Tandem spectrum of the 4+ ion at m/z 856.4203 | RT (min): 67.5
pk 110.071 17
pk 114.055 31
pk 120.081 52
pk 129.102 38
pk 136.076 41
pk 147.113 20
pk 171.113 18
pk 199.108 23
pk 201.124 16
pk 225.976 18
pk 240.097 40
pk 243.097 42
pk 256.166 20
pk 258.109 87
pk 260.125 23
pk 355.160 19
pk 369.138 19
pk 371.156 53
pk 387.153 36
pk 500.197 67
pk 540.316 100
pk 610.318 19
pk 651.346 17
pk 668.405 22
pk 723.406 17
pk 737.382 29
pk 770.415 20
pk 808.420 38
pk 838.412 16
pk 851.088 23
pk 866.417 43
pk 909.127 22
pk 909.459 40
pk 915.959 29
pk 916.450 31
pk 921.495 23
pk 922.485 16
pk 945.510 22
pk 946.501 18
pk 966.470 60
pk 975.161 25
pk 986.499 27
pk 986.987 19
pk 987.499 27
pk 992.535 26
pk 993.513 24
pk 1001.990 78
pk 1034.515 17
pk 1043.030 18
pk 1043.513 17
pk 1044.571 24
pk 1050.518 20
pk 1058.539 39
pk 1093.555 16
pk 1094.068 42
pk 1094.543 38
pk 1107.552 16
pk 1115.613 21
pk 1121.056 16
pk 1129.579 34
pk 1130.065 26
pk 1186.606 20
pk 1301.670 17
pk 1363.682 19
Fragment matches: y(1) (147.11) | y(5) (540.32) | y(6) (668.41) | y(8) (945.51) | y(9) (1044.57) | y(10) (1115.61) | y(12) (1301.67) | y(12)^2+ (651.35) | y(16)^2+ (866.42) | y(17)^2+ (915.96) | y(18)^2+ (966.47) | y(19)^2+ (1001.99) | y(20)^2+ (1058.54) | y(21)^2+ (1094.07) | y(22)^2+ (1129.58) | y(26)^3+ (909.13) | y(28)^3+ (975.16) | b(1) (114.06) | b(2) (243.10) | b(3) (371.16) | b(4) (500.20) | y(1)-18 (129.10) | y(22)-17^2+ (1121.06) | AV internal (171.11) | PT internal (199.11) | TV internal (201.12) | EQ-18 internal (240.10) | LAA internal (256.17) | EQ internal (258.11) | QEP internal (355.16) | EQE-18 internal (369.14) | EQE internal (387.15) | PEQLAA internal (610.32) | Imm-Y (136.08) | y(26)^3+ 13C (909.46)
Candidate: [Acetyl]-AEQEPTPEQLAAIATVDDEADAAVNYKPPAQK
Est. probability: 0.99
Modified residues: acetylation on the N-terminus; Calculated monoisotopic mass: 3421.6525 Da; Error: -0.1 ppm; Matched intensity: 65%; Bonds covered: 19 of 31; Protein match: Rho GDP-dissociation inhibitor 1 (ARHGDIA, A0A2U9CRB7); Position in protein: 2-33; Order taken from the database: P5-T6, P7-L10, D17-A20, D21-A22, N25-Y26, P28-Q31

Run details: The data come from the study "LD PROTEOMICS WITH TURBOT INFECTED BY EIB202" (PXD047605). Sample organism: Scophthalmus maximus. The sample: material: liver lipid droplets; time: 48 hours post-injection; treatment: PBS injection (control). The digest was prepared with trypsin. Fragmentation: HCD; instrument: Q Exactive HF.